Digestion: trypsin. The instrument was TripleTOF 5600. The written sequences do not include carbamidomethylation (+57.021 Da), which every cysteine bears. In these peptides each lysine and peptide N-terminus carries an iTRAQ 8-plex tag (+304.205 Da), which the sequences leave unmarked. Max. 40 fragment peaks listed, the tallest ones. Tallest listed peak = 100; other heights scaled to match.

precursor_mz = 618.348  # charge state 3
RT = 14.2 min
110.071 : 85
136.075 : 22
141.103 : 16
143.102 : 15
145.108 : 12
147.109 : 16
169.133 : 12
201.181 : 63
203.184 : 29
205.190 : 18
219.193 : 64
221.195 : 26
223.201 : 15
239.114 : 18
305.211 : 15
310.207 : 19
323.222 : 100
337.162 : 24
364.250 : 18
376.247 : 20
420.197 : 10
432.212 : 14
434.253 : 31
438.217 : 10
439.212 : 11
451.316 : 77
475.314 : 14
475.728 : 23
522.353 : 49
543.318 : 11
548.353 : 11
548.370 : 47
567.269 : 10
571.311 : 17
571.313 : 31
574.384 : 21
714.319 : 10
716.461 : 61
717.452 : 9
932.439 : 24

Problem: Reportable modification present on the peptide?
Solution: No, there is none to report.

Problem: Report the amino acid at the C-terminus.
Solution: Lysine, written K.

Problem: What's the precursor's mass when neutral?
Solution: Using (m/z − 1.00728) × 3, the mass is 1852.022 Da.

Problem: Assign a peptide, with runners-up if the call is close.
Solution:
1) EHYESIEIPK	secure, 99%

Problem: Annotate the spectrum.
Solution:
- y1, 451.316
- y2, 548.370
- b1, 434.253
- b2, 571.313
- b4^2, 432.212
- b5^2, 475.728
- b5-H2O, 932.439
- a2, 543.318
- H immonium, 110.071
- Y immonium, 136.075
- intact tag, 305.211

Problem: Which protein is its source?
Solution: ATP synthase subunit d, mitochondrial (Ahy_A09g041504, A0A444XT34), residues 81 to 90.

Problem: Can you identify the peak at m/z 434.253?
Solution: The peak at m/z 434.253 belongs to b1, i.e. the first residue (E), charge 1+.

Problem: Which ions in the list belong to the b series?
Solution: b1, b2, b4 and b5.